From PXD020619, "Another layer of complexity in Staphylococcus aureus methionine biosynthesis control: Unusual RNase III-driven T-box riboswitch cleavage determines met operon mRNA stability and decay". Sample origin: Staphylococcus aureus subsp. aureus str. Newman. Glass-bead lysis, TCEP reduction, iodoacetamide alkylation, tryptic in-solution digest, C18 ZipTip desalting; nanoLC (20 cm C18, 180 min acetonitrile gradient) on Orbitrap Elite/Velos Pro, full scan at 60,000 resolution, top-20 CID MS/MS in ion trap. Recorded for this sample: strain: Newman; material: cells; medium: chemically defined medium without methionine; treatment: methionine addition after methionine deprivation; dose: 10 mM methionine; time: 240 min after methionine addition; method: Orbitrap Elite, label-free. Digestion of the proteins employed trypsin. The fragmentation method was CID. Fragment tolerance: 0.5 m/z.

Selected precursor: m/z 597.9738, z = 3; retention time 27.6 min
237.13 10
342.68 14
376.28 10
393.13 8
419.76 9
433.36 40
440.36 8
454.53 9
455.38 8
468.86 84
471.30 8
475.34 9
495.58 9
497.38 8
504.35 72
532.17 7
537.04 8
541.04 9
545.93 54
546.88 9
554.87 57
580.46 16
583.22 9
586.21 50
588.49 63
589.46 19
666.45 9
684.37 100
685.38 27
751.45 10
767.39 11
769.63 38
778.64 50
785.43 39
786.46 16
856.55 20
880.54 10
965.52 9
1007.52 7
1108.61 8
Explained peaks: 440.36: y(3)+ +QHR, 684.37: y(5)+ +PF, 342.68: y(5)++, 785.43: y(6)+ +T, 856.55: y(7)+ +A, 778.64: y(13)++, 237.13: b(2)+ +HV, 475.34: b(4)+ +TH, 588.49: b(5)+ +L, 751.45: b(6)+ +Y, 376.28: b(6)++, 433.36: b(7)++ +N, 468.86: b(8)++ +A, 1007.52: b(9)+ +A, 504.35: b(9)++, 1108.61: b(10)+ +T, 554.87: b(10)++, 666.45: y(5)-H2O+, 767.39: y(6)-H2O+, 419.76: y(7)-H2O++, 545.93: b(10)-H2O++, 589.46: b(5)+ iso1, 685.38: y(5)+ iso1, 786.46: y(6)+ iso1
Possible sequences:
#1 HVTHLYNAATPFQHR (0.99)
Modifications: none
Calculated monoisotopic mass: 1790.8965 Da
Precursor error: +1.7 ppm
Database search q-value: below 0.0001
Order not shown by the fragments: H1-V2, T3-H4, P11-F12, Q13-R15